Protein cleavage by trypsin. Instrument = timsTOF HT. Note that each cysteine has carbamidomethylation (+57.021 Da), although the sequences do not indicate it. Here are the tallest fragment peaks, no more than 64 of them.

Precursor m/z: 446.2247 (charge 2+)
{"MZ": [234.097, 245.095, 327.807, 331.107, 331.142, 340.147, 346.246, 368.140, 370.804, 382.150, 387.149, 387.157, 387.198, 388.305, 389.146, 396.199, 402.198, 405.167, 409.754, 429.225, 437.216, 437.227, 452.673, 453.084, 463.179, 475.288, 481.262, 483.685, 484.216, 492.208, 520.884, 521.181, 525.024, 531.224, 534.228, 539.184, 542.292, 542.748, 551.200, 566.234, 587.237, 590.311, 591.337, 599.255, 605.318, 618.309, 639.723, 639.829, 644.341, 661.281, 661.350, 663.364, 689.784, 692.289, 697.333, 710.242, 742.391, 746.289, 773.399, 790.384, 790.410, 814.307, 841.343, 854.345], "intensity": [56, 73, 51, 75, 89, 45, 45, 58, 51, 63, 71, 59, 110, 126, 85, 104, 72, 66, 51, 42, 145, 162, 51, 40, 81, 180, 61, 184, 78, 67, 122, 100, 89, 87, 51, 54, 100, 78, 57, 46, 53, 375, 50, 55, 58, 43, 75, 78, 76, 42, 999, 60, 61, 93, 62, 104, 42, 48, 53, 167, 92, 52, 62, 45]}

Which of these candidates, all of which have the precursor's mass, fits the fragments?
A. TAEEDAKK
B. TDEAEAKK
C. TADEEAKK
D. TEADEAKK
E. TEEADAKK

Chosen: D (TEADEAKK). The counts of b and y ions that match are 3 for A, 3 for B, 3 for C, 5 for D and 3 for E.

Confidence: 0.98
Peak identities: y3 (346.25), int ADEA (387.15), prec-H2O^2 (437.22), y4 (475.29), y5 (590.31), y6 (661.35), y7 (790.38)